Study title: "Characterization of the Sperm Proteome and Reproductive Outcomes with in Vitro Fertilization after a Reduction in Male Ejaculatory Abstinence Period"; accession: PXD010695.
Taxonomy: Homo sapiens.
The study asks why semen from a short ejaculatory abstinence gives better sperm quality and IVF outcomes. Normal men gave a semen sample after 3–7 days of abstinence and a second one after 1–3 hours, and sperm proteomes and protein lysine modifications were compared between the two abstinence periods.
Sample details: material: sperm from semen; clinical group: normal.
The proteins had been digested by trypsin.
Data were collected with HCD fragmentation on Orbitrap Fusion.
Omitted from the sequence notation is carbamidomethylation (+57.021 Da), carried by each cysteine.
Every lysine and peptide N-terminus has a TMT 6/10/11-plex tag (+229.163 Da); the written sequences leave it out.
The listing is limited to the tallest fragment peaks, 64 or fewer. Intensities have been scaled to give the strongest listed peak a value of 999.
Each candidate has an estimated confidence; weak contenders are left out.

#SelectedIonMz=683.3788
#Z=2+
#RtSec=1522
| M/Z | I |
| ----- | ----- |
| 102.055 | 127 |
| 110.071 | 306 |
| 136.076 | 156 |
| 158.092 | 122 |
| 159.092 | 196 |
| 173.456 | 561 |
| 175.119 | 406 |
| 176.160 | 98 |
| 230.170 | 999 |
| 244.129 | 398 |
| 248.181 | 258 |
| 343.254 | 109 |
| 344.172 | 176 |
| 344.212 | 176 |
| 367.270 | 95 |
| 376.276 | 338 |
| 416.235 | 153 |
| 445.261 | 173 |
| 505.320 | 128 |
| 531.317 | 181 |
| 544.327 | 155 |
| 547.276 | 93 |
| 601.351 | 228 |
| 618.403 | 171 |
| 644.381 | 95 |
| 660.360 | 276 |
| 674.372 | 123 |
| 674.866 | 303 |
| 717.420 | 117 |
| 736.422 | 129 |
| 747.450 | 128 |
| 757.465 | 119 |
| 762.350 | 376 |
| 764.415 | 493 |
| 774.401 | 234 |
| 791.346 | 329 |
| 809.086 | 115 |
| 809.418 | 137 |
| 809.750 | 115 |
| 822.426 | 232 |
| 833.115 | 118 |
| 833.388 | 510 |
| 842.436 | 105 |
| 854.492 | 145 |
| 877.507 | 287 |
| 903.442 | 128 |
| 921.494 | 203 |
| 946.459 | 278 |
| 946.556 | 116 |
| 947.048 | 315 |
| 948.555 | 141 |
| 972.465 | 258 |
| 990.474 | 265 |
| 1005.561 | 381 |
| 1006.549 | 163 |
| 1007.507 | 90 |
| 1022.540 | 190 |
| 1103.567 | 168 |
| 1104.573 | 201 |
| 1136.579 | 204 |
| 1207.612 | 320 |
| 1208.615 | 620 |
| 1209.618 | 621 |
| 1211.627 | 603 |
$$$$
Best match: NTVGYLQWR - almost certain
PTMs: only the fixed ones | Precursor mass error: +2.0 ppm | Matched intensity: 33% | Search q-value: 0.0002 | Taxon: Homo sapiens | Order taken from the database: none
Fragment assignments:
230.170: cleaved tag
764.415: b5
175.119: y1
1005.561: b7
674.866: precursor-NH3++
877.507: b6
822.426: y6
601.351: b4
921.494: y7
159.092: imm(W)
1022.540: y8
344.172: y2-NH3
344.212: b1
445.261: b2
136.076: imm(Y)
544.327: b3
736.422: a5
674.372: precursor-H2O++
158.092: y1-NH3